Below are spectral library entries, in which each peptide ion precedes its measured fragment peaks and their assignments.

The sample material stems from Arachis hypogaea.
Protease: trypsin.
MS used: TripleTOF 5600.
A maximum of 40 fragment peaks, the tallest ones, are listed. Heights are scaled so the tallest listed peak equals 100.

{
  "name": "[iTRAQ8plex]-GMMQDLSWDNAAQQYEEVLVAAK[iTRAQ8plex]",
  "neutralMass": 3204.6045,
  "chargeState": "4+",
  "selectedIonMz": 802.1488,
  "mz": [130.067,132.083,136.076,145.100,159.092,163.110,175.118,201.184,219.192,221.198,259.092,305.212,362.229,376.250,404.285,451.312,451.331,465.277,493.270,522.346,522.361,535.296,593.380,593.402,624.308,689.435,692.462,752.389,777.430,805.544,867.375,867.407,980.478,1049.460,1049.503,1049.541,1067.486,1067.530,1137.617,1553.696],
  "i": [28,19,54,30,75,24,21,70,66,25,36,19,57,25,22,100,36,18,82,40,52,24,79,48,31,19,50,28,37,23,63,87,45,26,27,19,19,43,18,26],
  "assignment": ["","","Imm-Y","","Imm-W","","","","","","int. EE","whole tag","b1","","","y1","","a2","b2","","y2","","","y3","b3","","y4","","","y5","","b5","b6","","b7-18","","","b7","","b11"]
}
Estimated confidence: 0.99

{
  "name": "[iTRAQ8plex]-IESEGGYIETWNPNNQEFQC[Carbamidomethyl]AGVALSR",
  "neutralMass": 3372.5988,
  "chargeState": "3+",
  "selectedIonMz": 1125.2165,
  "mz": [136.077,143.102,159.092,175.121,201.184,204.086,262.153,418.287,418.304,446.269,451.312,547.336,571.317,583.241,602.352,602.379,673.391,763.411,833.440,877.434,877.471,942.561,961.500,962.476,1012.514,1040.502,1040.532,1040.574,1108.563,1108.593,1153.579,1153.648,1237.585,1237.629,1282.605,1282.672,1365.643,1365.681,1383.678,1479.711],
  "i": [46,49,87,46,46,33,49,65,65,100,47,65,39,36,49,34,57,73,55,63,43,36,67,36,32,100,71,32,57,40,67,37,34,52,50,45,33,54,44,58],
  "assignment": ["Imm-Y","","Imm-W","y1","","","y2","","b1","y4","","b2","","","y6","","y7","b4","y8","","b6","","y9","","","","b7","","y10","","","","y11","","","b9","y12","b10-18","b10","y13"]
}
Estimated confidence: 0.99

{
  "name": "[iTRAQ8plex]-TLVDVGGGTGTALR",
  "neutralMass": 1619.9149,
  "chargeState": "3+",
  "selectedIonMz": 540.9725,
  "mz": [110.071,110.078,136.077,143.103,145.100,156.074,175.120,187.107,201.180,203.184,219.195,246.146,259.091,305.203,376.239,376.261,388.243,406.254,451.314,501.350,517.304,517.327,519.335,519.355,523.306,603.359,675.365,732.392,733.404,733.425,733.443,750.436,771.406,789.393,789.413,789.443,851.462,966.493,980.573,1079.611],
  "i": [24,21,35,36,24,22,37,20,61,32,34,24,23,21,29,33,61,25,40,22,57,23,72,42,24,33,29,34,50,81,100,27,38,35,68,82,34,24,20,21],
  "assignment": ["","","","","","","y1","","","","","","","","","","","b1","","","y5","","b2","","","","y7","y8","","","b4","","y9-18","","y9","","","","",""]
}
Estimated confidence: 0.99

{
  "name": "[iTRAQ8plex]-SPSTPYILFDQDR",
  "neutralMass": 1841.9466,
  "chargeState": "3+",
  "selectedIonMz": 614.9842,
  "mz": [110.073,136.077,145.110,147.116,163.110,175.122,201.187,219.191,233.130,261.121,273.118,305.211,323.218,374.226,374.249,392.242,418.207,418.297,451.309,531.377,533.230,558.326,576.333,631.344,633.355,649.376,659.361,663.298,677.375,680.301,681.330,759.489,793.363,793.388,906.437,906.469,909.500,937.485,1069.542,1166.591],
  "i": [16,20,19,13,20,57,24,15,56,21,15,25,19,43,16,100,54,17,20,13,28,27,14,24,14,14,49,13,38,58,19,19,41,54,19,27,13,49,27,25],
  "assignment": ["","Imm-Y","","","","","","","int. PY-28","int. PY","y2-17","whole tag","","","","b1","y3","","","","y4","b3-18","b3","","","","b4-18","","b4","y5","","","","y6","","y7","a6","b6","y8","y9"]
}
Estimated confidence: 0.99

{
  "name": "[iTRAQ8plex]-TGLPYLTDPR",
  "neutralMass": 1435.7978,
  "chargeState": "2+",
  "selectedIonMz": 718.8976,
  "mz": [110.073,136.076,141.101,143.102,145.099,147.107,158.090,160.089,161.109,167.086,172.060,175.117,201.115,201.184,213.122,219.194,255.086,271.138,272.174,288.206,305.212,323.230,376.256,388.250,406.257,418.287,451.307,463.283,508.339,548.370,576.360,737.445,783.471,861.426,861.459,1132.576,1147.622,1165.594,1165.646,1435.754],
  "i": [5,6,6,10,6,5,5,5,6,5,9,14,5,21,5,13,9,5,100,13,7,7,6,6,7,6,8,11,6,10,19,6,6,5,5,16,6,8,27,20],
  "assignment": ["","Imm-Y","","","","","y1-17","","","","","y1","","","","","","","y2","","whole tag","","","","b1","","","b2","","a3","b3","","","","y7","","b8-18","","b8",""]
}
Estimated confidence: 0.99